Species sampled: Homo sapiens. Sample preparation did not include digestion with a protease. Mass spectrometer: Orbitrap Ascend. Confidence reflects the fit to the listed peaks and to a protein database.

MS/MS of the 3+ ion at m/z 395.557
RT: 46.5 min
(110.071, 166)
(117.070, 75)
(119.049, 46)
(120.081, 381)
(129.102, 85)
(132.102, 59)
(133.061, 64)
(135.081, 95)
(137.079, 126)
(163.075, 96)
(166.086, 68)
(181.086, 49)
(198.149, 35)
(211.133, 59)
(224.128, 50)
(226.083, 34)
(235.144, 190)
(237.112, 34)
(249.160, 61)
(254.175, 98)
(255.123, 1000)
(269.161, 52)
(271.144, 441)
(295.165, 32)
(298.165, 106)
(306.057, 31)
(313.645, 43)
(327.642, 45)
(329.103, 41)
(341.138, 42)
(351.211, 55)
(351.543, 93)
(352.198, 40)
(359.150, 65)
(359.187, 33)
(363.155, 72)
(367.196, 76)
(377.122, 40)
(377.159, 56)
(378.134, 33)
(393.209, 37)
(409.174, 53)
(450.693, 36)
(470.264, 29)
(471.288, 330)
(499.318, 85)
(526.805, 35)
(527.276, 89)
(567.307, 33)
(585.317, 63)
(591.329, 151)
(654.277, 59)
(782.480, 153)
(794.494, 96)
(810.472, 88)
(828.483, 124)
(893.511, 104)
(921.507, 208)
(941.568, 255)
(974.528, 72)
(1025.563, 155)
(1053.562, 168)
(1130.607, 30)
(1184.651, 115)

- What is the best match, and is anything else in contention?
  DQFKRLQHL
Conf.: very likely

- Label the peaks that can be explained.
  110.071 → imm. H
120.081 → imm. F
132.102 → y1
226.083 → b2-H2O
269.161 → y2
471.288 → y7²⁺
526.805 → y8-NH3²⁺
794.494 → y6
941.568 → y7
1025.563 → a8
1053.562 → b8
1184.651 → p

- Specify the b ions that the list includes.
  b8.